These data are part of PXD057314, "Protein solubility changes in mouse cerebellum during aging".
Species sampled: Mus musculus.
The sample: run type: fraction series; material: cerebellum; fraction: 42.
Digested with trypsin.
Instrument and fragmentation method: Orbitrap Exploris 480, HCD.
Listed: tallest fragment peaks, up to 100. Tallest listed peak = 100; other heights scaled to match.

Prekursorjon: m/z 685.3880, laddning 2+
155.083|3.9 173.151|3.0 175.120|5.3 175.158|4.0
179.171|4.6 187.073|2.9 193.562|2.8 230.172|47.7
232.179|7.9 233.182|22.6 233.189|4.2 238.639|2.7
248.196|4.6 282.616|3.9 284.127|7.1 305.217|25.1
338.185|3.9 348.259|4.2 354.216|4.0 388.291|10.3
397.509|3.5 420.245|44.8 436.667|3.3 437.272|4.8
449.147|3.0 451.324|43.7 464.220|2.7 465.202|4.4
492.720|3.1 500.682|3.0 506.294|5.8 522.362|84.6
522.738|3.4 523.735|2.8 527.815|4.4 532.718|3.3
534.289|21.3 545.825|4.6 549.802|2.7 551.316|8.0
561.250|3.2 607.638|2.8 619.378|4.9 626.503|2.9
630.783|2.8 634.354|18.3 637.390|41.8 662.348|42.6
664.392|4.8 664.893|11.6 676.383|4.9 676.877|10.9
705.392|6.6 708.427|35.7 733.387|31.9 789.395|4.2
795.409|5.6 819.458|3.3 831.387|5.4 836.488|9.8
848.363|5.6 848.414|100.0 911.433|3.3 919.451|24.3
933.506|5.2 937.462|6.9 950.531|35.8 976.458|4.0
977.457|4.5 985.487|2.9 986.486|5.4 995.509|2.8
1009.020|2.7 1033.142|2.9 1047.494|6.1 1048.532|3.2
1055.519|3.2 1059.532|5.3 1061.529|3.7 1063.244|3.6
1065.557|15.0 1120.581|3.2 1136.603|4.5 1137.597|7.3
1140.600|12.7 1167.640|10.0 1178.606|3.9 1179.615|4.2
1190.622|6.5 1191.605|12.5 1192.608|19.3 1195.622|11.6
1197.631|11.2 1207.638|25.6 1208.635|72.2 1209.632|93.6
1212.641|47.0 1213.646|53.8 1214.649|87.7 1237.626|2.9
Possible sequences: {"[TMTpro]-DNQADAK[TMTpro]": "99%"}
Modifications: a TMTpro tag on the N-terminus and a TMTpro tag on K7; Elemental formula: C45[13C]14H98N12[15N]4O20; Monoisotopic mass: 1368.7494 Da; Explained intensity: 43%; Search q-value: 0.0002; Precursor neutral mass: 1368.761 Da
Peaks accounted for: 187.073 (int. AD) | 305.217 (tag ion) | 420.245 (b1) | 451.324 (y1) | 506.294 (a2) | 522.362 (y2) | 534.289 (b2) | 619.378 (y3-H2O) | 634.354 (a3) | 637.390 (y3) | 662.348 (b3) | 676.383 (p-H2O²⁺) | 676.877 (p-NH3²⁺) | 705.392 (a4) | 708.427 (y4) | 733.387 (b4) | 819.458 (y5-NH3) | 831.387 (b5-NH3) | 836.488 (y5) | 848.414 (b5) | 919.451 (b6) | 933.506 (y6-NH3) | 950.531 (y6)